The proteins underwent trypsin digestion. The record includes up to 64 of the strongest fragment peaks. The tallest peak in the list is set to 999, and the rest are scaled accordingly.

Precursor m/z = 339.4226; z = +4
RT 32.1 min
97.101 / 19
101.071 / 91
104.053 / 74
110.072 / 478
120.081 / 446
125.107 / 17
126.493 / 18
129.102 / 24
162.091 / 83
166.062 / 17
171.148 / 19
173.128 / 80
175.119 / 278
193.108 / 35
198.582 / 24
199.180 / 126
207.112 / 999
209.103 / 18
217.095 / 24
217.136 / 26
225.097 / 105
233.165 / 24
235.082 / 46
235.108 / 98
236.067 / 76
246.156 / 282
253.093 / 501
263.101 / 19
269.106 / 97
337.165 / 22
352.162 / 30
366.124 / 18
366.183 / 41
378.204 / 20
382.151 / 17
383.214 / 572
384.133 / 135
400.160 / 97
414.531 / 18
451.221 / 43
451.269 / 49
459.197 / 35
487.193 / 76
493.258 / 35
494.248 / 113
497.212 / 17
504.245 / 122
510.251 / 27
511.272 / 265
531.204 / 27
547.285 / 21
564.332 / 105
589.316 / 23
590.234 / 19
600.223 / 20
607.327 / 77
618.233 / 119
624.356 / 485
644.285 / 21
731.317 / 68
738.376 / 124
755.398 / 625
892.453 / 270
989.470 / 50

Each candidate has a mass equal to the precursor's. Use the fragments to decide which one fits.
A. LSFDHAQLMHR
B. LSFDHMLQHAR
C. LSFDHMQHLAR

Option B.

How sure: 99%
Peaks accounted for: imm. Q at 101.071, imm. M at 104.053, imm. H at 110.072, imm. F at 120.081, a2 at 173.128, y1 at 175.119, internal-SF-CO at 207.112, internal-HA at 209.103, internal-SF-H2O at 217.095, internal-DH-CO at 225.097, internal-SF at 235.108, y2 at 246.156, internal-DH at 253.093, internal-FD at 263.101, internal-HM at 269.106, y6²⁺ at 378.204, y3 at 383.214, internal-DHM at 384.133, internal-FDH at 400.160, y10³⁺ at 414.531, internal-SFDH at 487.193, y4-NH3 at 494.248, y8²⁺ at 504.245, internal-HMLQ at 510.251, y4 at 511.272, internal-FDHM at 531.204, y5-NH3 at 607.327, y5 at 624.356, b6 at 731.317, y6-NH3 at 738.376, y6 at 755.398, y7 at 892.453, y8-H2O at 989.470